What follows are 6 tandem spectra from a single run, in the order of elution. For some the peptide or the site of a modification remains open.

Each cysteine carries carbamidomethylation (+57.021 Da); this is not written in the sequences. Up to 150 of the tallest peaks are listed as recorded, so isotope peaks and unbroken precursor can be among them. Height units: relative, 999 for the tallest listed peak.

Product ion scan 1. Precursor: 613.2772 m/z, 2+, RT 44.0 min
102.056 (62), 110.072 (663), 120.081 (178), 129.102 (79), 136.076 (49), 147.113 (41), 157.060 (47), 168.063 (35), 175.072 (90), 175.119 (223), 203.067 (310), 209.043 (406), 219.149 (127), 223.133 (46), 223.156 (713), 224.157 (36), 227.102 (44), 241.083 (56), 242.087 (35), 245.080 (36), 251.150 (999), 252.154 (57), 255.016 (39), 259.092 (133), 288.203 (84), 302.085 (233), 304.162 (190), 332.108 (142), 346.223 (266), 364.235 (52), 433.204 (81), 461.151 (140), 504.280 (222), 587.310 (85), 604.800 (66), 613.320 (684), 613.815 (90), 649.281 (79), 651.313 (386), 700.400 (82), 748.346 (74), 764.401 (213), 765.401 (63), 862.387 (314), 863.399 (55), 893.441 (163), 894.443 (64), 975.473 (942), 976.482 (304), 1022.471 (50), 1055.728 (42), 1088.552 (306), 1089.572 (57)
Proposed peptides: {"SDEEIM(+15.99)SEIR picked at isotope +1": "very high"}
Theoretical neutral mass: 1223.5340 Da | Bond coverage: 7 of 9 | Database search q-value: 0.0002
Peak annotations:
102.056  immonium E
175.072  a2
175.119  y1
203.067  b2
288.203  y2
332.108  b3
461.151  b4
504.280  y4
651.313  y5
700.400  y6-CH4SO
764.401  y6
765.401  y6 iso1
893.441  y7
894.443  y7 iso1
1022.471  y8

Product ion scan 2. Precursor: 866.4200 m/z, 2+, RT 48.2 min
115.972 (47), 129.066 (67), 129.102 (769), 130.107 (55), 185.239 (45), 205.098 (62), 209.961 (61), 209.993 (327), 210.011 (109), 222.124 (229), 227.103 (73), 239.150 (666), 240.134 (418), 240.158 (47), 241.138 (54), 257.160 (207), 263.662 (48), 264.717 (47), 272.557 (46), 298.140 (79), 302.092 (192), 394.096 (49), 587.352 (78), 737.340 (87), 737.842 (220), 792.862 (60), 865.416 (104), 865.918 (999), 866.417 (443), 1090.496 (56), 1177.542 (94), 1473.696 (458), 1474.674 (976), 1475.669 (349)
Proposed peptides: {"KQPEASEDEEGELLR picked at isotope +2": "low"}
Peak annotations:
239.150  b2-H2O
240.134  b2-NH3
241.138  b2-NH3 iso1
257.160  b2
298.140  int. PEA
587.352  y5
737.340  y13 2+
737.842  y13 2+ iso1
792.862  y14-NH3 2+
865.416  p 2+
865.918  p 2+ iso1
866.417  p 2+ iso2
1473.696  y13

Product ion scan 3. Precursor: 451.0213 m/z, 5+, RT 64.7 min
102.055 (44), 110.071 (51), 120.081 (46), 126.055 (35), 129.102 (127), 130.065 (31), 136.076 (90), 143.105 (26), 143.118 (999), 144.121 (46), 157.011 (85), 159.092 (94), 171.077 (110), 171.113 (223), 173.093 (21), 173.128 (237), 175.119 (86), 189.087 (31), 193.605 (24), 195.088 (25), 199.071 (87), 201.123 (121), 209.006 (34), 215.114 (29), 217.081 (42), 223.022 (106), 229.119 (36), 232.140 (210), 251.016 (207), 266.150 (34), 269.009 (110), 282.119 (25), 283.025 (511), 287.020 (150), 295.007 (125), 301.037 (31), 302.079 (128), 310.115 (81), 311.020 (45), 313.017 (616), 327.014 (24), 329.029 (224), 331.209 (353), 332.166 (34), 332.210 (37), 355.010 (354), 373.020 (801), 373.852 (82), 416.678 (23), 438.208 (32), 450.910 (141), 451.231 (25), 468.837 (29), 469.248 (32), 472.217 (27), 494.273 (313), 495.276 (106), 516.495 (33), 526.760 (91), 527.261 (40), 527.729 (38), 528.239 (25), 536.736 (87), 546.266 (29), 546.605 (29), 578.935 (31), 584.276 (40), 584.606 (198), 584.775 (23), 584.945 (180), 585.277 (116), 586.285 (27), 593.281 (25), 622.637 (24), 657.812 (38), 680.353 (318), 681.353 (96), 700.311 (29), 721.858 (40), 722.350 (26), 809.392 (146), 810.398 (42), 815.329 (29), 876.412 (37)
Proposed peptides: {"AVESLN(+0.98)GHKFDDKEWYVGR": "high"}
Theoretical neutral mass: 2250.0705 Da | Bond coverage: 14 of 18 | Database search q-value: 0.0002 | From protein: Polyadenylate-binding protein 2 (PAB2, P42731) | Protein positions: 271-289
Peak annotations:
102.055  immonium E
110.071  immonium H
120.081  immonium F
136.076  immonium Y
143.118  a2
144.121  a2 iso1
159.092  immonium W
171.113  b2
173.128  int. SL-CO
175.119  y1
189.087  int. ES-CO
195.088  int. GH
199.071  int. ES-H2O
201.123  int. SL
215.114  y2-NH3
217.081  int. ES
229.119  int. VE
232.140  y2
310.115  int. N(+0.98)GH
331.209  y3
332.166  y5-NH3 2+
332.210  y3 iso1
438.208  int. N(+0.98)GHK
469.248  b9 2+
494.273  y4
495.276  y4 iso1
526.760  y8 2+
527.261  y8 2+ iso1
546.266  y13 3+
546.605  y13 3+ iso1
584.276  y9 2+
584.606  y14 3+
584.775  y9 2+ iso1
584.945  y14 3+ iso1
585.277  y14 3+ iso2
657.812  b12 2+
680.353  y5
681.353  y5 iso1
721.858  b13 2+
809.392  b8
810.398  b8 iso1
876.412  y14 2+

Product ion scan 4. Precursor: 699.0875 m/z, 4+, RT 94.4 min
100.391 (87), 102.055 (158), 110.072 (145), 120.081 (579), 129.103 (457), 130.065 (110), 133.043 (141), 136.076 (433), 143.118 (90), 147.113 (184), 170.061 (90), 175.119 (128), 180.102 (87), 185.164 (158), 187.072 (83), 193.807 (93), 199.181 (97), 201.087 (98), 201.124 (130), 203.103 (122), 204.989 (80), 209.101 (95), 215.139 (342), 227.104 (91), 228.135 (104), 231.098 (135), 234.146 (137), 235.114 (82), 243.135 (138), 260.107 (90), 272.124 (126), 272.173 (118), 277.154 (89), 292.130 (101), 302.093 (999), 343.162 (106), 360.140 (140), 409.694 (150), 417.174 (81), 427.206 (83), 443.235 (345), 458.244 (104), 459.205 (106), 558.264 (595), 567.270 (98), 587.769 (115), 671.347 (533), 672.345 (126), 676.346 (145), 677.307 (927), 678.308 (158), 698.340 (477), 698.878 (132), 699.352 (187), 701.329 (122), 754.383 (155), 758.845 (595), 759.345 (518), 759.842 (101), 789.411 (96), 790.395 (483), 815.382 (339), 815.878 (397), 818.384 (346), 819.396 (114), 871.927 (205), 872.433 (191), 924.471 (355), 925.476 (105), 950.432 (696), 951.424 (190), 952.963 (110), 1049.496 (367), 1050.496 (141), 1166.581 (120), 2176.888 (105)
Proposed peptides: {"KEAQKESEDELNDLLVCLGQEESK picked at isotope +2": "high"}
Theoretical neutral mass: 2790.3229 Da | Bond coverage: 10 of 23 | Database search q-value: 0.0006
Peak annotations:
102.055  immonium E
129.103  y1-H2O
133.043  immonium C(cam)
147.113  y1
234.146  y2
343.162  int. LND
459.205  int. CLGQ
587.769  b10 2+
677.307  y6
678.308  y6 iso1
701.329  b12 2+
758.845  b13 2+
759.345  b13 2+ iso1
759.842  b13 2+ iso2
790.395  y7
815.382  b14 2+
815.878  b14 2+ iso1
871.927  b15 2+
872.433  b15 2+ iso1
950.432  y8
1049.496  y9
1050.496  y9 iso1

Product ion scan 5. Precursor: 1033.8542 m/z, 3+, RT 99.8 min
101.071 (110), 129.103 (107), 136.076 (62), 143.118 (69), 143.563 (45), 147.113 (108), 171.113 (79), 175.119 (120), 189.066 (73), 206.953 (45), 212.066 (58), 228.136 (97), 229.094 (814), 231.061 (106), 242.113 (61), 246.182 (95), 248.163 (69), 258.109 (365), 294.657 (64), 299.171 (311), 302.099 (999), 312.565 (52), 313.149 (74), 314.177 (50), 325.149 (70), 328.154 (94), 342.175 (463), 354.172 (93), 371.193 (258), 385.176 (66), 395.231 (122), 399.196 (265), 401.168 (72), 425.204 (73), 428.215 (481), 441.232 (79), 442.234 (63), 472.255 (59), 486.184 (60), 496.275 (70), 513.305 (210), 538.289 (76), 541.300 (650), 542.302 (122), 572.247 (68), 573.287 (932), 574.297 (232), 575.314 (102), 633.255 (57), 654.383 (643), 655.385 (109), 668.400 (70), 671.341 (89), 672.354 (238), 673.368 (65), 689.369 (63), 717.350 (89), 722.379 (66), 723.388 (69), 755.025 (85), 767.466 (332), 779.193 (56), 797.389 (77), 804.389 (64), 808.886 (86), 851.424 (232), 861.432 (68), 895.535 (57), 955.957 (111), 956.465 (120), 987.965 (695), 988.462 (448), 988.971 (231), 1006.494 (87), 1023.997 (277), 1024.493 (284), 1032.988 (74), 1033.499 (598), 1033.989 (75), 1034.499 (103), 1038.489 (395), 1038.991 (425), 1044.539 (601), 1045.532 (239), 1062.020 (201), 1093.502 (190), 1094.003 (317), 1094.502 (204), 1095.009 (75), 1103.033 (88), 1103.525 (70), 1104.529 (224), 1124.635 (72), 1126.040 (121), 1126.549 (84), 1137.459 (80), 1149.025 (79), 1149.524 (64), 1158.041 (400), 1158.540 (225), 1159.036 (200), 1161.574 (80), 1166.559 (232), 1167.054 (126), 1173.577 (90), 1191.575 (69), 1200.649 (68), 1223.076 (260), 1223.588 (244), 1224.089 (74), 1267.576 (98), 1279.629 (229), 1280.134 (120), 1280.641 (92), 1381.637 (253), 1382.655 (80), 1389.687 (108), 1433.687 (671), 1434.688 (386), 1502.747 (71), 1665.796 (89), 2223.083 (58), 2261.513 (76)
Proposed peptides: {"AVQELLLQQTPM(+15.99)QATDDHLVEFSEALR picked at isotope +1": "very high"}
Theoretical neutral mass: 3097.5390 Da | Bond coverage: 14 of 26 | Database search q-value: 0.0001
Peak annotations:
101.071  immonium Q
143.118  a2
171.113  b2
175.119  y1
299.171  b3
371.193  int. QEL
428.215  b4
513.305  a5
541.300  b5
542.302  b5 iso1
575.314  y5
654.383  b6
655.385  b6 iso1
722.379  y6
723.388  y6 iso1
767.466  b7
851.424  y7
895.535  b8
987.965  y17 2+
988.462  y17 2+ iso1
988.971  y17 2+ iso2
1006.494  y18-CH4SO 2+
1038.489  y18 2+
1038.991  y18 2+ iso1
1093.502  y19-H2O 2+
1094.003  y19-NH3 2+
1094.502  y19-NH3 2+ iso1
1095.009  y19-NH3 2+ iso2
1124.635  b10
1158.041  y20-NH3 2+
1158.540  y20-NH3 2+ iso1
1159.036  y20-NH3 2+ iso2
1166.559  y20 2+
1167.054  y20 2+ iso1
1200.649  y10
1223.076  y21 2+
1223.588  y21 2+ iso1
1224.089  y21 2+ iso2
1279.629  y22 2+
1280.134  y22 2+ iso1
1280.641  y22 2+ iso2

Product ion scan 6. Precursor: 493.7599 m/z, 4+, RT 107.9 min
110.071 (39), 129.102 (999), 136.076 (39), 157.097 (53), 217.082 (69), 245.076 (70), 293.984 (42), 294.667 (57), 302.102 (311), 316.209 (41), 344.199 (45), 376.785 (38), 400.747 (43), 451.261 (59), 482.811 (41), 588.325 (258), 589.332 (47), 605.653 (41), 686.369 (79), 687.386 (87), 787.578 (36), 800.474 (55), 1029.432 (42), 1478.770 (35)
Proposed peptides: {"GVDEAKAELEEIVHYLR picked at isotope +1": "high"}
Theoretical neutral mass: 1970.0109 Da | Bond coverage: 6 of 16 | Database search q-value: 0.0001
Peak annotations:
110.071  immonium H
129.102  a2
136.076  immonium Y
157.097  b2
217.082  int. DE-CO
245.076  int. DE
294.667  y4 2+
344.199  y5 2+
400.747  y6 2+
451.261  y3
588.325  y4
589.332  y4 iso1
605.653  y15 3+
686.369  y11 2+
687.386  y5
800.474  y6

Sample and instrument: Sample origin: Arabidopsis thaliana. Experimental condition: strain: Columbia-0; genotype: wild type. The digest was prepared with trypsin. Instrument: Q Exactive HF, HCD.